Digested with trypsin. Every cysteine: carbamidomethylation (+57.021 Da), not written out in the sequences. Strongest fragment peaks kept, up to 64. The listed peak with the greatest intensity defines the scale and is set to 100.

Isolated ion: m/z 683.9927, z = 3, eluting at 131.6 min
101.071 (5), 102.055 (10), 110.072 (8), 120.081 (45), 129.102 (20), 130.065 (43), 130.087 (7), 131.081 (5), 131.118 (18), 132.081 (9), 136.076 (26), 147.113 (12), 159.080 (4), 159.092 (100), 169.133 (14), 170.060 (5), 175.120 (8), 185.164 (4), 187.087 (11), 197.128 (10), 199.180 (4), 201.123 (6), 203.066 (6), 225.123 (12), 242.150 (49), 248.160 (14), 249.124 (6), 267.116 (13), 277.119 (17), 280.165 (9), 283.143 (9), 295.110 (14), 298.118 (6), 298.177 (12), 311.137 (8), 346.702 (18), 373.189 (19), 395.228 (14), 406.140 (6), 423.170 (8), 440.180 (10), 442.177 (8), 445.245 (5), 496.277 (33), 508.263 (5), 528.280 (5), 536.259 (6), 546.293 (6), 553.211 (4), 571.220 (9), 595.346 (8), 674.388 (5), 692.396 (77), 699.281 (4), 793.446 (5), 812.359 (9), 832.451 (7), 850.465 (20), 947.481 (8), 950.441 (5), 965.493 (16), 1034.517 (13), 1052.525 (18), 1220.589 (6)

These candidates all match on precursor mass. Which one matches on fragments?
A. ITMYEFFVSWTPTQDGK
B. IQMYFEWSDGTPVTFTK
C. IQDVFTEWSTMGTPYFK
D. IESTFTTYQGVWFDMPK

(B)
Matched ions (b and y): 1 for A, 16 for B, 2 for C and 1 for D.

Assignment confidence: confident
Ion assignments:
ion	m/z
y1	147.113
y2	248.160
y3	395.228
y4	496.277
y5	595.346
y5^2	298.177
y6	692.396
y6^2	346.702
y7	793.446
y8	850.465
y9	965.493
y10	1052.525
b2	242.150
b3	373.189
b4	536.259
b6	812.359
y1-H2O	129.102
y1-NH3	130.087
y6-H2O	674.388
y8-H2O	832.451
y9-H2O	947.481
y10-H2O	1034.517
y11-H2O	1220.589
b2-NH3	225.123
PV-CO internal	169.133
PV internal	197.128
VT internal	201.123
SD internal	203.066
TF internal	249.124
MY-CO internal	267.116
FE internal	277.119
YF-CO internal	283.143
MY internal	295.110
YF internal	311.137
QMY internal	423.170
YFE internal	440.180
MYF internal	442.177
PVTF internal	445.245
PVTFT internal	546.293
MYFE internal	571.220
Imm-Q	101.071
Imm-E	102.055
Imm-F	120.081
Imm-Y	136.076
Imm-W	159.092